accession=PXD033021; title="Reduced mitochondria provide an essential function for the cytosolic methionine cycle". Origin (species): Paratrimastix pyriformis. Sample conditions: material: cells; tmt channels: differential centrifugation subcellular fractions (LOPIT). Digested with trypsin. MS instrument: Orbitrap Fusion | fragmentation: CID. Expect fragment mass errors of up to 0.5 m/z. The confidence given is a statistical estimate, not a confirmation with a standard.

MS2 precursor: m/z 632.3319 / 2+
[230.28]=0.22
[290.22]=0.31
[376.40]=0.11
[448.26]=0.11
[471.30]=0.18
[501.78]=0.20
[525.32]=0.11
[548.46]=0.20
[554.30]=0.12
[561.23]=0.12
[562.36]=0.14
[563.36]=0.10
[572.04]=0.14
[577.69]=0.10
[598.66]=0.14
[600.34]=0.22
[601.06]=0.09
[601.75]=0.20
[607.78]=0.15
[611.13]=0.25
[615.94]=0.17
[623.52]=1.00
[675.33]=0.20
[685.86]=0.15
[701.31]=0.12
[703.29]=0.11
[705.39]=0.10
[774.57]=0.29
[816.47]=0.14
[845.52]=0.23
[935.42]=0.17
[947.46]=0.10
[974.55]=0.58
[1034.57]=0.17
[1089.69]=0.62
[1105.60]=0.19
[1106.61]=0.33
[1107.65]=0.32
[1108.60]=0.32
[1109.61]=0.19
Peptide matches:
1) [TMT6plex]-SMLNVAEDR, 99%
Modifications: a TMT 6/10/11-plex tag on the N-terminus
Formula: C49[13C]4H91N14[15N]O18S
Precursor mass error: +0.1 ppm
Explained intensity: 44%
Protein: Williams-beuren syndrome critical region protein (PAPYR_8298, A0ABQ8UDF0)
Labelled peaks: y2 (290.22), b2 (448.26), b3 (561.23), precursor-H2O++ (623.52), b4 (675.33), y6 (703.29), b5 (774.57), y7 (816.47), b6 (845.52), y8 (947.46), b7 (974.55), b8 (1089.69)